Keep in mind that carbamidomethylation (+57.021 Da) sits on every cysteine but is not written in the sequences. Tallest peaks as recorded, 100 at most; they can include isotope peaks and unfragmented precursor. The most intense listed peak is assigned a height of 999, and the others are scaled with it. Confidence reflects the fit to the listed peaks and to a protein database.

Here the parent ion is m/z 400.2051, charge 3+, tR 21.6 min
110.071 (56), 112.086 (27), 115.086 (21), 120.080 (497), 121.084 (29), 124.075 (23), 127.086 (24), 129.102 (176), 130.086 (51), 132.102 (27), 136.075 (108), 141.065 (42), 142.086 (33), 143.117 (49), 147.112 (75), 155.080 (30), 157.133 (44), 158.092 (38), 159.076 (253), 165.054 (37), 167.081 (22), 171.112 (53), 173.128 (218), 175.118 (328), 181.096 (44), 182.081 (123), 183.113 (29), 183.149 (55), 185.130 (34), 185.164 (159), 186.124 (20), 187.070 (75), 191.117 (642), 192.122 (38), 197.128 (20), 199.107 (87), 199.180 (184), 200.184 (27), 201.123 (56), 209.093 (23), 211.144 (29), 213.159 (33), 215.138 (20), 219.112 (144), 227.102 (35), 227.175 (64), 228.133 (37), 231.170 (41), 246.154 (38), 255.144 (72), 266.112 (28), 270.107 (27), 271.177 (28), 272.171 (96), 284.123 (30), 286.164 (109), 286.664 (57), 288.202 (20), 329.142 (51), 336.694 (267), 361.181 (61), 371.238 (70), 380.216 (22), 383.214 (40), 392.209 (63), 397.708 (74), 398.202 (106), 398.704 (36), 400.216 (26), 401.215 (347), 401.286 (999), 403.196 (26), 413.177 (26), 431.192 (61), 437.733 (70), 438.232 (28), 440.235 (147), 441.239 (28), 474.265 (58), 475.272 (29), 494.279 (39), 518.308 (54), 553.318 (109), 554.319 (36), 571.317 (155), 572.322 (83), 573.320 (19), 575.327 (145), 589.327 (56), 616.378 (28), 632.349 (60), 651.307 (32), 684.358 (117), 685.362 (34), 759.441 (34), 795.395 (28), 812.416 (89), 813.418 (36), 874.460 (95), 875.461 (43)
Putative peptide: DATVQMLGHAR, probability 99%
Formula: C49H83N17O16S | Calculated mass: 1197.5924 Da | Mass error: +0.9 ppm | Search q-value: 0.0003 | Neutral mass: 1197.593 Da | Residues the ladder does not order: D1-A2, T3-V4
Assigned peaks: 110.071 Imm-H; 112.086 Imm-R-17; 158.092 y1-17; 159.076 a2; 175.118 y1; 187.070 b2; 246.154 y2; 270.107 b3-18; 383.214 y3; 398.202 y7-17(2+); 398.704 y7-17(2+)+i; 400.216 internal ATVQ; 440.235 y4; 441.239 y4+i; 553.318 y5; 554.319 y5+i; 684.358 y6; 685.362 y6+i; 795.395 y7-17; 812.416 y7; 813.418 y7+i

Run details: Experimental condition: organism: human gut metagenome; material: feces (ex vivo cultured gut microbiota). Enzyme used for proteolysis: trypsin. These are HCD spectra acquired on Orbitrap Exploris 480.